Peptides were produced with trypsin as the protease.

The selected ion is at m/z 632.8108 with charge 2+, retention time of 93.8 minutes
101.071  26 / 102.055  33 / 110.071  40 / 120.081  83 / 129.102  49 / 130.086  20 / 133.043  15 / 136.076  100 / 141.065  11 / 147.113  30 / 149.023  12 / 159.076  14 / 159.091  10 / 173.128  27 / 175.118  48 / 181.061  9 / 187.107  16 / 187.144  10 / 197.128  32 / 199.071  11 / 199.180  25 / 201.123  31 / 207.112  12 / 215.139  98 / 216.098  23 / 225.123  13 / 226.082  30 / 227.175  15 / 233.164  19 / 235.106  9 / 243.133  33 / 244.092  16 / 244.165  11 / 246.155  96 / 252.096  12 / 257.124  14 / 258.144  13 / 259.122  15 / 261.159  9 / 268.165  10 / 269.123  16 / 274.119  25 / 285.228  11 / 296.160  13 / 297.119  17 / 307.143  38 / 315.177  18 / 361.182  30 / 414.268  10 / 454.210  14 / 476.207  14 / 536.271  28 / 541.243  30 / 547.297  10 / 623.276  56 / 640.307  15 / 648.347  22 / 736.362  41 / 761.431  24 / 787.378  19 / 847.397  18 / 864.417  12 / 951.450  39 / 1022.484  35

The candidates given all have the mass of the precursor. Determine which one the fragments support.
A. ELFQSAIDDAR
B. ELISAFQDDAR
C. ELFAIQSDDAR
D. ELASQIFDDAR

Candidate D: ELASQIFDDAR. b and y ions that find a matching peak: 6 for A, 6 for B, 6 for C and 10 for D.

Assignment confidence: 0.99
Peaks accounted for:
175.118: y1
246.155: y2
361.182: y3
476.207: y4
623.276: y5
736.362: y6
864.417: y7
951.450: y8
1022.484: y9
243.133: b2
847.397: y7-NH3
225.123: b2-H2O
296.160: b3-H2O
102.055: a1
215.139: a2
101.071: imm. Q
120.081: imm. F
Looks chimeric with: ENAYFVSFC(cam)K/2 at m/z 632.79, with y1 147.113, b2 244.092, y2 307.143, y3 454.210, y4 541.243, y5 640.307, y6 787.378